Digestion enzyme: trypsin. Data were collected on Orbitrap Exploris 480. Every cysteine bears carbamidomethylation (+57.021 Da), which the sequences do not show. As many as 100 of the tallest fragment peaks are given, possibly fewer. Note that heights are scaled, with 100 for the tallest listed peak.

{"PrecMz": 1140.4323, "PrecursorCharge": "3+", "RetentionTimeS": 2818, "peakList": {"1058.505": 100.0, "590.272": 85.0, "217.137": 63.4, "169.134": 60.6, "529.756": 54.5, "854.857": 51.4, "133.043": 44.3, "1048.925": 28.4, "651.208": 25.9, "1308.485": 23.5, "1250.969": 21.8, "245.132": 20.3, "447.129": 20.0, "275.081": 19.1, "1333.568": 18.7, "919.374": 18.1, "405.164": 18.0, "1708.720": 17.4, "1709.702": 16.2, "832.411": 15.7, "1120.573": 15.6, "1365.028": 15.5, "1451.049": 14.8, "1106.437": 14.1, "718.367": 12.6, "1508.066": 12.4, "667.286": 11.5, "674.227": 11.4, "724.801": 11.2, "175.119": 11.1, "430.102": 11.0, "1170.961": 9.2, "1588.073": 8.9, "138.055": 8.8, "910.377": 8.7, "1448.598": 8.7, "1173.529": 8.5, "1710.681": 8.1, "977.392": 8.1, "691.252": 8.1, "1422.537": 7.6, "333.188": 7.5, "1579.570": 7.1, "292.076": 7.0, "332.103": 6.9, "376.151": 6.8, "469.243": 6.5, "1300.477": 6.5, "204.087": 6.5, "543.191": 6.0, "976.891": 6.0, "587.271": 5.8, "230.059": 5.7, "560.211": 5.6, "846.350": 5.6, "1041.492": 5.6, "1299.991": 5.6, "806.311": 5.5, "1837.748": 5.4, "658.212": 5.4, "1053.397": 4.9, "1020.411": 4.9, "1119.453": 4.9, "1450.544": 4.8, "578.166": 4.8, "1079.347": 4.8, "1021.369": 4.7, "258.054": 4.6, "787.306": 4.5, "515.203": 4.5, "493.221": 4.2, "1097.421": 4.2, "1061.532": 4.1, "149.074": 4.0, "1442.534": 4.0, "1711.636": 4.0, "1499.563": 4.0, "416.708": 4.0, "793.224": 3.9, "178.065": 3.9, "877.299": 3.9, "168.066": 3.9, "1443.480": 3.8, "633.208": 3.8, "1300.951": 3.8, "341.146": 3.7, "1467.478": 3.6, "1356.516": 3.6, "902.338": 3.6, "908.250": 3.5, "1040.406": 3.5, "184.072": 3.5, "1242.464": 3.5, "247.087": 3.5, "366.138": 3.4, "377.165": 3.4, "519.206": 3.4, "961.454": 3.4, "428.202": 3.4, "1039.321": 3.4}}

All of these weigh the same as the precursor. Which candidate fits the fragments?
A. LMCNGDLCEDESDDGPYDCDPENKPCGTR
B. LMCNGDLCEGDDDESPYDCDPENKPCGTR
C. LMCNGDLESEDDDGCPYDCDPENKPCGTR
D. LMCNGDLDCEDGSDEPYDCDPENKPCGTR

Choose D, LMCNGDLDCEDGSDEPYDCDPENKPCGTR. Ion matches (b and y): 29 for A, 29 for B, 29 for C and 36 for D.

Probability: 99%
Identified fragments: imm. C(cam) 133.043 | y1 175.119 | a2 217.137 | b2 245.132 | CN-CO internal 247.087 | CN internal 275.081 | MC internal 292.076 | CNG internal 332.103 | y3 333.188 | PEN internal 341.146 | PYD internal 376.151 | a3 377.165 | b3 405.164 | y7++ 416.708 | CNGD internal 447.129 | PENK internal 469.243 | y4 493.221 | b4 519.206 | y9++ 529.756 | y10++ 587.271 | y5 590.272 | PYDCD internal 651.208 | y11++ 667.286 | b6-NH3 674.227 | b6 691.252 | y6 718.367 | y12++ 724.801 | b7-NH3 787.306 | y7 832.411 | y14-NH3++ 846.350 | y14++ 854.857 | b8-NH3 902.338 | y15-H2O++ 910.377 | b8 919.374 | y8 961.454 | y16++ 976.891 | y16++ 13C 977.392 | y17++ 1020.411 | y18-NH3++ 1040.406 | y18++ 1048.925 | y9 1058.505 | y19-H2O++ 1097.421 | y19++ 1106.437 | y20++ 1170.961 | y10 1173.529 | y21-NH3++ 1242.464 | y21++ 1250.969 | y22++ 1308.485 | y11 1333.568 | y23-NH3++ 1356.516 | y23++ 1365.028 | y24++ 1422.537 | y25-NH3++ 1442.534 | y12 1448.598 | y25++ 1451.049 | y26-NH3++ 1499.563 | y26++ 1508.066 | y27-NH3++ 1579.570 | y27++ 1588.073 | y14 1708.720 | y15 1837.748